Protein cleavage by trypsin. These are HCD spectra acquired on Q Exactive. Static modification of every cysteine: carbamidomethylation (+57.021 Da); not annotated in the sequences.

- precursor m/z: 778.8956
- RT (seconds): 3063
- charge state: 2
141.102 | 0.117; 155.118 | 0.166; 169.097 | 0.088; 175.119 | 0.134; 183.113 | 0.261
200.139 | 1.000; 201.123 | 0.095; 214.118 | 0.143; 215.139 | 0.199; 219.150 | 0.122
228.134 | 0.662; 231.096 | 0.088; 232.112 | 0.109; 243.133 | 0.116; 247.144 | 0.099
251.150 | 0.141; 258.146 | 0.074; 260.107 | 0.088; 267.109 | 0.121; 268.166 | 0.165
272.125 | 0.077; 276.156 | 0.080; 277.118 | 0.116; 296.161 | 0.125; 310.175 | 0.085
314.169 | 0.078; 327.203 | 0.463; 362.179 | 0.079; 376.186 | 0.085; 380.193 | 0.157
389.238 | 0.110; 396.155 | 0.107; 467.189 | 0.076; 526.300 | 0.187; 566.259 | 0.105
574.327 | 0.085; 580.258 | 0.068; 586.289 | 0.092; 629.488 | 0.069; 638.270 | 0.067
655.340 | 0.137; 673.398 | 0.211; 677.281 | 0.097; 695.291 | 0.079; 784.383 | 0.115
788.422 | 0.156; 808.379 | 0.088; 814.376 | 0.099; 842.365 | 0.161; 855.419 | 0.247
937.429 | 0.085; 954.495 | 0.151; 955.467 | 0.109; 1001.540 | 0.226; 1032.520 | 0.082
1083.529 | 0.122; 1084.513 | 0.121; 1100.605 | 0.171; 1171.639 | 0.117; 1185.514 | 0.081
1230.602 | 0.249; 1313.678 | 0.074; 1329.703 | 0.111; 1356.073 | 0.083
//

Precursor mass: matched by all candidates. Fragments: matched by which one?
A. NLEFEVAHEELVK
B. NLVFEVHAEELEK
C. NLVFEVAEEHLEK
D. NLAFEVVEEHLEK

(C)
Matched ions (b and y): 1 for A, 8 for B, 11 for C and 6 for D.

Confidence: very likely
Labelled peaks:
  276.156 y2 +EK
  389.238 y3 +L
  526.300 y4 +H
  655.340 y5 +E
  784.383 y6 +E
  855.419 y7 +A
  954.495 y8 +V
  1083.529 y9 +E
  1230.602 y10 +F
  228.134 b2 +NL
  327.203 b3 +V
  258.146 y2-H2O
  310.175 b3-NH3
  586.289 b5-NH3
  200.139 a2
  362.179 EHL-H2O internal
  376.186 VFE internal
  380.193 EHL internal
  467.189 AEEH internal